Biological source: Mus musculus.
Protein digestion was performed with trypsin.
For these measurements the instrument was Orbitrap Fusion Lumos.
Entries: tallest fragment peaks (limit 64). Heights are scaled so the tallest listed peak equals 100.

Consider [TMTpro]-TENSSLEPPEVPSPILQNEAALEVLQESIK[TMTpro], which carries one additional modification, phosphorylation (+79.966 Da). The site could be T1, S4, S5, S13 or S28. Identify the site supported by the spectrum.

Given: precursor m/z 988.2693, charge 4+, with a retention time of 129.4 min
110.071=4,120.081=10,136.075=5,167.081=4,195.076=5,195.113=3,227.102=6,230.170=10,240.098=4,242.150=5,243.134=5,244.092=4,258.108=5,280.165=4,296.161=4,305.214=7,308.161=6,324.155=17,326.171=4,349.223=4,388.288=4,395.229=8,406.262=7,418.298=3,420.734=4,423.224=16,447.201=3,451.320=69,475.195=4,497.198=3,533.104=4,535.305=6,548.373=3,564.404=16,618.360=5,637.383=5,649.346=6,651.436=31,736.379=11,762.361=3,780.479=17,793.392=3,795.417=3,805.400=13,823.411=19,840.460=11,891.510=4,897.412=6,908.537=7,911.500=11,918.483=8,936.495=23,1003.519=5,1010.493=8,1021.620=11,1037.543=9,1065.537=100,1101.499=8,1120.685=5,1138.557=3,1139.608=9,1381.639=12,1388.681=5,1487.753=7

site: S13 | peptide: [TMTpro]-TENSSLEPPEVPS[Phospho]PILQNEAALEVLQESIK[TMTpro]. The site that agrees with b5 at 823.411, b6 at 936.495 and b7 at 1065.537 is S13 and not S5. Looking at b5 at 823.411, b6 at 936.495 and b7 at 1065.537, the match is with S13, not with S4. The ion evidence from b5 at 823.411, b6 at 936.495 and b7 at 1065.537 matches a modified S13 and not a modification on T1.

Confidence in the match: near certain, 99%
Fragment ions:
  195.113 int PP
  227.102 int EP
  240.098 int QE-H2O
  242.150 int LQ
  243.134 int LE
  244.092 int EN
  258.108 int QE
  305.214 cleaved tag
  308.161 int PEV-H2O
  324.155 int EPP
  326.171 int PEV
  406.262 b1
  423.224 int PPEV
  451.320 y1
  475.195 int PS[Phospho]PI
  535.305 b2
  564.404 y2
  649.346 b3
  651.436 y3
  736.379 b4
  780.479 y4
  795.417 a5
  805.400 b5-H2O
  823.411 b5
  891.510 y5-NH3
  908.537 y5
  918.483 b6-H2O
  936.495 b6
  1021.620 y6
  1037.543 a7
  1065.537 b7
  1120.685 y7
  1388.681 b10
  1487.753 b11